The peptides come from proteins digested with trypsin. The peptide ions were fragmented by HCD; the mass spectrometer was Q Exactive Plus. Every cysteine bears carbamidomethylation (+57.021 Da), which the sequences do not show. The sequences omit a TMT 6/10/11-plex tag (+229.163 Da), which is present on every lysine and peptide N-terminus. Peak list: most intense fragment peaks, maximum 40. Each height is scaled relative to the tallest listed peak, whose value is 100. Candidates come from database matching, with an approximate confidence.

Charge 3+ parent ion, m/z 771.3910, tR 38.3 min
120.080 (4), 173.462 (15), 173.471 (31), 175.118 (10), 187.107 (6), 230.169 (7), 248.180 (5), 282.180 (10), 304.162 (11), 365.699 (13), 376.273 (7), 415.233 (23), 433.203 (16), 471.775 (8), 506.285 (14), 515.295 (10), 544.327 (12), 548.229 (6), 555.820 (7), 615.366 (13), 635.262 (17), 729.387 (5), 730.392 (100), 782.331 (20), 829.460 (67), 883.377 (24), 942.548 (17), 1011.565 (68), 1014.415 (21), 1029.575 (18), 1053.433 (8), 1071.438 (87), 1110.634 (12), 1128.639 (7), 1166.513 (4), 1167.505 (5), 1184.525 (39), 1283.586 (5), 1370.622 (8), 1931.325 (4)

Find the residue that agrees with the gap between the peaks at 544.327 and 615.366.
It works out to 71.039, which fits alanine (A) (residue mass 71.037).

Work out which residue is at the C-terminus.
R = arginine.

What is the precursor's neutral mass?
Neutral mass = 3 × (m/z − 1.00728) = 2311.151 Da.

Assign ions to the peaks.
175.118: y1; 304.162: y2; 433.203: y3; 548.229: y4; 635.262: y5; 782.331: y6; 883.377: y7; 1014.415: y8; 1071.438: y9; 1184.525: y10; 1283.586: y11; 1370.622: y12; 544.327: b3; 615.366: b4; 730.392: b5; 829.460: b6; 942.548: b7; 1029.575: b8; 1128.639: b9; 1053.433: y9-H2O; 1166.513: y10-H2O; 1167.505: y10-NH3; 1011.565: b8-H2O; 1110.634: b9-H2O; 187.107: int. SV; 120.080: imm. F; 230.169: whole tag

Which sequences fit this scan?
NSLADVLSVIGMTFSDEER
Posterior probability: 99%

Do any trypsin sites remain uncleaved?
No missed sites.

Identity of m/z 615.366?
What appears at m/z 615.366 is b4, namely the first 4 residues (NSLA), charge 1+.

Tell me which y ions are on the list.
y1, y2, y3, y4, y5, y6, y7, y8, y9, y10, y11 and y12.

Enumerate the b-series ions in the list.
b3, b4, b5, b6, b7, b8 and b9.